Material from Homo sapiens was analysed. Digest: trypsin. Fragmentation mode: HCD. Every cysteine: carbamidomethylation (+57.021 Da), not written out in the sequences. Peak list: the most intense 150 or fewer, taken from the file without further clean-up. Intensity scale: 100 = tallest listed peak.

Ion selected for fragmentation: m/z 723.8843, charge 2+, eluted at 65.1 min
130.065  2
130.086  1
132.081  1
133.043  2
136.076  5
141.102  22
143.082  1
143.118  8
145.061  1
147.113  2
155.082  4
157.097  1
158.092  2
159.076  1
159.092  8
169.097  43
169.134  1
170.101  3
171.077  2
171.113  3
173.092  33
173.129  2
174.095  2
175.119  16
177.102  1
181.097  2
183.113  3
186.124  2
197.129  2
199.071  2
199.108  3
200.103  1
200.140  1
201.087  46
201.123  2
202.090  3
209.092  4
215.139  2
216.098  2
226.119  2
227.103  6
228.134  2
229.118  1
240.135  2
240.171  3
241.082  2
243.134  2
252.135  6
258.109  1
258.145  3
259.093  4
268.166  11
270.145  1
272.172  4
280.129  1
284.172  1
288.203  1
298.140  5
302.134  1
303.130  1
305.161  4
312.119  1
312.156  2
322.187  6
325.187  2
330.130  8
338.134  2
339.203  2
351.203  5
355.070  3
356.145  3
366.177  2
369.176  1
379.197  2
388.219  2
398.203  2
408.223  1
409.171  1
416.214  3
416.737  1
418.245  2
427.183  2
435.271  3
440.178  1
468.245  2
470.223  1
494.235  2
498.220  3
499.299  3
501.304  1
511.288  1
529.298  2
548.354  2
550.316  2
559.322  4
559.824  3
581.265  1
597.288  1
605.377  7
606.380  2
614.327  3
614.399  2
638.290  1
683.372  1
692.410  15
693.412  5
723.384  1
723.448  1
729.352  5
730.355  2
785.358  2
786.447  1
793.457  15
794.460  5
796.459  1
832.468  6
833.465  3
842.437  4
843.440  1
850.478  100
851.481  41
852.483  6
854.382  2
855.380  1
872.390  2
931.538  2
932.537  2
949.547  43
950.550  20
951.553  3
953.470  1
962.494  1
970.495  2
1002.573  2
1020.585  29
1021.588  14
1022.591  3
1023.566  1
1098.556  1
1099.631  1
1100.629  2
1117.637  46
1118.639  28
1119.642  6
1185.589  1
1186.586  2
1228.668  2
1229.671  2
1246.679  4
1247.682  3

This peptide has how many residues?
Residues: 14.

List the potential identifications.
AEEPAVGTSGLIFR
Confidence in the match: near certain, 99%
Alternatives: none

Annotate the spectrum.
141.102 int(PA-CO), 143.118 int(AV-CO), 145.061 int(SG), 157.097 int(VG), 158.092 y1-NH3, 159.076 int(GT), 169.097 int(PA), 170.101 int(PA) 13C, 171.113 int(AV), 173.092 a2, 174.095 a2 13C, 175.119 y1, 199.108 int(EP-CO), 201.087 b2, 202.090 b2 13C, 209.092 int(EP-H2O), 227.103 int(EP), 228.134 int(AVG), 240.135 int(VGT-H2O), 241.082 int(EE-H2O), 258.145 int(VGT), 259.093 int(EE), 268.166 int(PAV), 280.129 int(EPA-H2O), 298.140 int(EPA), 302.134 a3, 303.130 int(GTSG), 305.161 y2-NH3, 312.119 b3-H2O, 322.187 y2, 325.187 int(PAVG), 330.130 b3, 338.134 int(EEP-H2O), 356.145 int(EEP), 409.171 b4-H2O, 416.737 y8-H2O(2+), 418.245 y3-NH3, 427.183 b4, 435.271 y3, 470.223 a5, 498.220 b5, 548.354 y4, 550.316 y11-H2O(2+), 559.322 y11(2+), 559.824 y11(2+) 13C, 597.288 b6, 605.377 y5, 606.380 y5 13C, 692.410 y6, 693.412 y6 13C, 793.457 y7, 794.460 y7 13C, 832.468 y8-H2O, 833.465 y8-H2O 13C, 850.478 y8, 851.481 y8 13C, 852.483 y8 13C2, 931.538 y9-H2O, 932.537 y9-H2O 13C, 949.547 y9, 950.550 y9 13C, 951.553 y9 13C2, 1002.573 y10-H2O, 1020.585 y10, 1021.588 y10 13C, 1022.591 y10 13C2, 1099.631 y11-H2O, 1100.629 y11-H2O 13C, 1117.637 y11, 1118.639 y11 13C, 1119.642 y11 13C2, 1228.668 y12-H2O, 1229.671 y12-H2O 13C, 1246.679 y12, 1247.682 y12 13C